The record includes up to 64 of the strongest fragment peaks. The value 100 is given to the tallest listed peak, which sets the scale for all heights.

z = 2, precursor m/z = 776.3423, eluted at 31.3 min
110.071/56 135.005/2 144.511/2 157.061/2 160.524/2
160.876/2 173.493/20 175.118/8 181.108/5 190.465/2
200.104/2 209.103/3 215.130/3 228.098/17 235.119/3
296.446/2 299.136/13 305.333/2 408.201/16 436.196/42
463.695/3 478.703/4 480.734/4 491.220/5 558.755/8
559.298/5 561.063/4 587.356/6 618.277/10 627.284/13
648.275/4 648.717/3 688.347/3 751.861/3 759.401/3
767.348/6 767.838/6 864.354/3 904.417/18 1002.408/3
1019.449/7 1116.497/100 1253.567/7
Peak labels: imm. H = 110.071 | b2 = 157.061 | y1 = 175.118 | int(AH-28) = 181.108 | a3 = 200.104 | int(AH) = 209.103 | b3 = 228.098 | int(HP) = 235.119 | b4 = 299.136 | a5 = 408.201 | b5 = 436.196 | y9^2 = 558.755 | y4 = 559.298 | y10-18^2 = 618.277 | y10^2 = 627.284 | b7 = 648.275 | y5 = 688.347 | p-18^2 = 767.348 | p-17^2 = 767.838 | b9 = 864.354 | y7 = 904.417 | y8-17 = 1002.408 | y8 = 1019.449 | y9 = 1116.497 | y10 = 1253.567
Likeliest peptide: [Formyl]-GAAAHPDSEEQQQR
Confidence: 90%
Mods: formylation on the N-terminus | Formula: C61H94N22O26 | Calculated mass: 1550.6710 Da | Precursor error: -0.6 ppm | Intensity explained: 83% | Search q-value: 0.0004 | Protein: Talin-1 (TLN1, Q9Y490) | Protein positions: 876-889 | Precursor neutral mass: 1550.670 Da | Order not shown by the fragments: G1-A2, S8-E9

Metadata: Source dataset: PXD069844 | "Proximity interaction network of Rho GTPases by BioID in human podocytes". Biological source: Homo sapiens. The sample: material: immortalized podocytes, streptavidin pulldown; treatment: BioID bait Rac1; genotype: nucleotide-free mutant. Proteolysis was carried out with trypsin. Acquired on Orbitrap Fusion.